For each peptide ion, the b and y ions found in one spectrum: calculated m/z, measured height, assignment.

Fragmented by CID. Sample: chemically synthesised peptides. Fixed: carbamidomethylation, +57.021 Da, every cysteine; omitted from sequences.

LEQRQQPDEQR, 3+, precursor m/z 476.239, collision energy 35
Mz = 152.092, ab = 14, id = y2++
Mz = 175.119, ab = 14, id = y1
Mz = 243.134, ab = 174, id = b2
Mz = 264.150, ab = 21, id = b4++
Mz = 274.127, ab = 5, id = y4++
Mz = 303.178, ab = 63, id = y2
Mz = 322.654, ab = 252, id = y5++
Mz = 328.180, ab = 22, id = b5++
Mz = 371.193, ab = 27, id = b3
Mz = 386.683, ab = 16, id = y6++
Mz = 392.209, ab = 337, id = b6++
Mz = 432.220, ab = 120, id = y3
Mz = 440.735, ab = 66, id = b7++
Mz = 450.712, ab = 31, id = y7++
Mz = 527.294, ab = 30, id = b4
Mz = 528.763, ab = 70, id = y8++
Mz = 547.247, ab = 71, id = y4
Mz = 592.792, ab = 1000, id = y9++
Mz = 626.799, ab = 37, id = b10++
Mz = 644.300, ab = 516, id = y5
Mz = 655.352, ab = 28, id = b5
Mz = 772.358, ab = 10, id = y6
Mz = 783.411, ab = 74, id = b6
Mz = 900.417, ab = 3, id = y7
Mz = 1124.533, ab = 2, id = b9

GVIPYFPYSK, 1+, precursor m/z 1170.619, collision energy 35
Mz = 367.234, ab = 1, id = b4
Mz = 397.208, ab = 12, id = y3
Mz = 494.261, ab = 430, id = y4
Mz = 530.297, ab = 14, id = b5
Mz = 641.329, ab = 140, id = y5
Mz = 677.366, ab = 74, id = b6
Mz = 774.419, ab = 8, id = b7
Mz = 804.393, ab = 17, id = y6
Mz = 901.445, ab = 1000, id = y7
Mz = 937.482, ab = 29, id = b8
Mz = 1014.529, ab = 120, id = y8
Mz = 1024.514, ab = 56, id = b9
Mz = 1113.598, ab = 2, id = y9

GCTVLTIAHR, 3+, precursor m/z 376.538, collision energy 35
Mz = 156.593, ab = 6, id = y2++
Mz = 175.119, ab = 17, id = y1
Mz = 192.111, ab = 8, id = y3++
Mz = 218.059, ab = 110, id = b2
Mz = 248.653, ab = 15, id = y4++
Mz = 299.177, ab = 35, id = y5++
Mz = 312.178, ab = 34, id = y2
Mz = 319.107, ab = 24, id = b3
Mz = 355.719, ab = 106, id = y6++
Mz = 383.215, ab = 43, id = y3
Mz = 405.253, ab = 132, id = y7++
Mz = 418.175, ab = 12, id = b4
Mz = 455.777, ab = 1000, id = y8++
Mz = 496.299, ab = 23, id = y4
Mz = 531.260, ab = 7, id = b5
Mz = 535.792, ab = 4, id = y9++
Mz = 597.347, ab = 19, id = y5
Mz = 632.307, ab = 7, id = b6
Mz = 710.431, ab = 14, id = y6
Mz = 816.428, ab = 1, id = b8

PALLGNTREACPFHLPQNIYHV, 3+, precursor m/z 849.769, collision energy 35
Mz = 255.145, ab = 31, id = y2
Mz = 266.150, ab = 10, id = y4++
Mz = 282.181, ab = 58, id = b3
Mz = 323.171, ab = 13, id = y5++
Mz = 387.201, ab = 12, id = y6++
Mz = 395.265, ab = 53, id = b4
Mz = 412.243, ab = 21, id = b8++
Mz = 418.208, ab = 65, id = y3
Mz = 452.287, ab = 30, id = b5
Mz = 492.269, ab = 27, id = y8++
Mz = 512.283, ab = 50, id = b10++
Mz = 531.293, ab = 43, id = y4
Mz = 560.799, ab = 87, id = y9++
Mz = 566.330, ab = 42, id = b6
Mz = 592.298, ab = 98, id = b11++
Mz = 634.333, ab = 69, id = y10++
Mz = 640.824, ab = 47, id = b12++
Mz = 645.336, ab = 124, id = y5
Mz = 667.377, ab = 192, id = b7
Mz = 682.859, ab = 133, id = y11++
Mz = 714.359, ab = 151, id = b13++
Mz = 762.874, ab = 184, id = y12++
Mz = 773.394, ab = 79, id = y6
Mz = 782.888, ab = 1000, id = b14++
Mz = 798.393, ab = 229, id = y13++
Mz = 823.478, ab = 97, id = b8
Mz = 839.430, ab = 454, id = b15++
Mz = 862.914, ab = 25, id = y14++
Mz = 870.447, ab = 602, id = y7
Mz = 940.965, ab = 45, id = y15++
Mz = 951.986, ab = 38, id = b17++
Mz = 952.521, ab = 96, id = b9
Mz = 983.531, ab = 231, id = y8
Mz = 991.489, ab = 39, id = y16++
Mz = 1009.007, ab = 133, id = b18++
Mz = 1023.558, ab = 94, id = b10
Mz = 1048.510, ab = 62, id = y17++
Mz = 1077.021, ab = 219, id = y18++
Mz = 1120.590, ab = 128, id = y9
Mz = 1183.589, ab = 148, id = b11
Mz = 1215.610, ab = 46, id = b21++
Mz = 1267.658, ab = 39, id = y10
Mz = 1280.642, ab = 17, id = b12
Mz = 1364.711, ab = 47, id = y11
Mz = 1427.710, ab = 91, id = b13
Mz = 1564.769, ab = 14, id = b14
Mz = 1677.853, ab = 32, id = b15

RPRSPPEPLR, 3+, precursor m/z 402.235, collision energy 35
Mz = 175.119, ab = 436, id = y1
Mz = 193.132, ab = 58, id = y3++
Mz = 205.635, ab = 523, id = b3++
Mz = 249.151, ab = 578, id = b4++
Mz = 254.161, ab = 182, id = b2
Mz = 288.203, ab = 37, id = y2
Mz = 297.677, ab = 28, id = b5++
Mz = 306.179, ab = 151, id = y5++
Mz = 346.204, ab = 76, id = b6++
Mz = 354.706, ab = 413, id = y6++
Mz = 385.256, ab = 1000, id = y3
Mz = 398.222, ab = 1, id = y7++
Mz = 410.725, ab = 768, id = b7++
Mz = 459.251, ab = 229, id = b8++
Mz = 476.272, ab = 100, id = y8++
Mz = 497.294, ab = 33, id = b4
Mz = 514.298, ab = 113, id = y4
Mz = 515.793, ab = 640, id = b9++
Mz = 524.799, ab = 599, id = y9++
Mz = 594.347, ab = 53, id = b5
Mz = 611.351, ab = 345, id = y5
Mz = 691.400, ab = 15, id = b6
Mz = 708.404, ab = 577, id = y6
Mz = 795.436, ab = 110, id = y7
Mz = 820.442, ab = 4, id = b7
Mz = 917.495, ab = 6, id = b8

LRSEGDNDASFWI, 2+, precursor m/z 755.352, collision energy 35
Mz = 270.192, ab = 27, id = b2
Mz = 318.181, ab = 209, id = y2
Mz = 357.224, ab = 10, id = b3
Mz = 444.196, ab = 27, id = b8++
Mz = 465.250, ab = 46, id = y3
Mz = 479.715, ab = 13, id = b9++
Mz = 486.267, ab = 39, id = b4
Mz = 523.231, ab = 10, id = b10++
Mz = 543.289, ab = 48, id = b5
Mz = 552.282, ab = 40, id = y4
Mz = 596.765, ab = 63, id = b11++
Mz = 623.319, ab = 70, id = y5
Mz = 658.315, ab = 157, id = b6
Mz = 689.805, ab = 1000, id = b12++
Mz = 738.346, ab = 122, id = y6
Mz = 772.358, ab = 24, id = b7
Mz = 852.389, ab = 15, id = y7
Mz = 887.385, ab = 120, id = b8
Mz = 958.422, ab = 173, id = b9
Mz = 967.416, ab = 12, id = y8
Mz = 1024.437, ab = 25, id = y9
Mz = 1045.454, ab = 163, id = b10
Mz = 1153.480, ab = 20, id = y10
Mz = 1192.523, ab = 628, id = b11
Mz = 1240.512, ab = 30, id = y11
Mz = 1378.602, ab = 15, id = b12
Mz = 1396.613, ab = 2, id = y12

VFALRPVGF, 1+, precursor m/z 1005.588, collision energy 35
Mz = 318.181, ab = 229, id = b3
Mz = 419.229, ab = 236, id = y4
Mz = 431.265, ab = 98, id = b4
Mz = 575.330, ab = 84, id = y5
Mz = 587.366, ab = 1000, id = b5
Mz = 684.419, ab = 9, id = b6
Mz = 688.414, ab = 158, id = y6
Mz = 759.451, ab = 186, id = y7
Mz = 783.488, ab = 55, id = b7
Mz = 840.509, ab = 510, id = b8
Mz = 906.520, ab = 65, id = y8

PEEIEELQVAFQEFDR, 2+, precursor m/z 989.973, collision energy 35
Mz = 290.146, ab = 10, id = y2
Mz = 356.145, ab = 93, id = b3
Mz = 437.214, ab = 64, id = y3
Mz = 469.229, ab = 104, id = b4
Mz = 506.248, ab = 2, id = y8++
Mz = 566.257, ab = 144, id = y4
Mz = 570.278, ab = 12, id = y9++
Mz = 598.272, ab = 108, id = b5
Mz = 626.820, ab = 1, id = y10++
Mz = 691.341, ab = 10, id = y11++
Mz = 694.315, ab = 225, id = y5
Mz = 727.314, ab = 172, id = b6
Mz = 755.862, ab = 2, id = y12++
Mz = 812.404, ab = 57, id = y13++
Mz = 840.399, ab = 242, id = b7
Mz = 841.384, ab = 653, id = y6
Mz = 876.926, ab = 5, id = y14++
Mz = 912.421, ab = 1000, id = y7
Mz = 941.447, ab = 6, id = y15++
Mz = 968.457, ab = 290, id = b8
Mz = 1011.489, ab = 497, id = y8
Mz = 1067.526, ab = 472, id = b9
Mz = 1138.563, ab = 294, id = b10
Mz = 1139.548, ab = 611, id = y9
Mz = 1252.632, ab = 282, id = y10
Mz = 1285.631, ab = 129, id = b11
Mz = 1381.675, ab = 233, id = y11
Mz = 1413.690, ab = 91, id = b12
Mz = 1510.717, ab = 208, id = y12
Mz = 1542.732, ab = 78, id = b13
Mz = 1623.801, ab = 61, id = y13
Mz = 1689.801, ab = 34, id = b14
Mz = 1752.844, ab = 42, id = y14
Mz = 1804.828, ab = 64, id = b15
Mz = 1881.886, ab = 3, id = y15

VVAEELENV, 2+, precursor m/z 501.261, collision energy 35
Mz = 199.144, ab = 159, id = b2
Mz = 232.129, ab = 518, id = y2
Mz = 270.181, ab = 92, id = b3
Mz = 361.172, ab = 320, id = y3
Mz = 399.224, ab = 413, id = b4
Mz = 474.256, ab = 741, id = y4
Mz = 528.266, ab = 445, id = b5
Mz = 603.298, ab = 292, id = y5
Mz = 641.350, ab = 543, id = b6
Mz = 732.341, ab = 71, id = y6
Mz = 770.393, ab = 1000, id = b7
Mz = 803.378, ab = 224, id = y7
Mz = 884.436, ab = 822, id = b8
Mz = 902.447, ab = 26, id = y8